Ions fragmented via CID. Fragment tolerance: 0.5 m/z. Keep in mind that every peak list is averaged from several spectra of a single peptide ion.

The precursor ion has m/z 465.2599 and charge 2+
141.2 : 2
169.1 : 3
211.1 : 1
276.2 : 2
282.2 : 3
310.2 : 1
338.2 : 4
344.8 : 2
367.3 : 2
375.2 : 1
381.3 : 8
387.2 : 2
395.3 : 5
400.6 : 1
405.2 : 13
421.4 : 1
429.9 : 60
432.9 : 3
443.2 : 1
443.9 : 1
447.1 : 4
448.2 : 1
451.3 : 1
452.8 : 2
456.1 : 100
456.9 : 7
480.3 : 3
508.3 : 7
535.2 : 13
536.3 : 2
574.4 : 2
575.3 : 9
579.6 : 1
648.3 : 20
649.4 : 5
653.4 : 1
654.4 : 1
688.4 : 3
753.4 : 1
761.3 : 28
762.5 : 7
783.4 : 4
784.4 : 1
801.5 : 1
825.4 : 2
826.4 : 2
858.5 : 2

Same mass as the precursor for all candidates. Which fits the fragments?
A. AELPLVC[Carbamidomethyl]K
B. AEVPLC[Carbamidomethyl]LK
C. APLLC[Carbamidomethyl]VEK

C
The b and y ion matches total 3 for A, 3 for B and 13 for C.

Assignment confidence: firm, 99%
Peaks accounted for: b(2) 169.1, y(2) 276.2, b(3) 282.2, a(4) 367.3, y(3) 375.2, y(6)²⁺ 381.3, b(4) 395.3, y(7)²⁺ 429.9, precursor-H2O²⁺ 456.1, y(4) 535.2, y(4) iso1 536.3, y(5) 648.3, y(5) iso1 649.4, b(6) 654.4, y(6) 761.3, b(7) 783.4, b(7) iso1 784.4, y(7) 858.5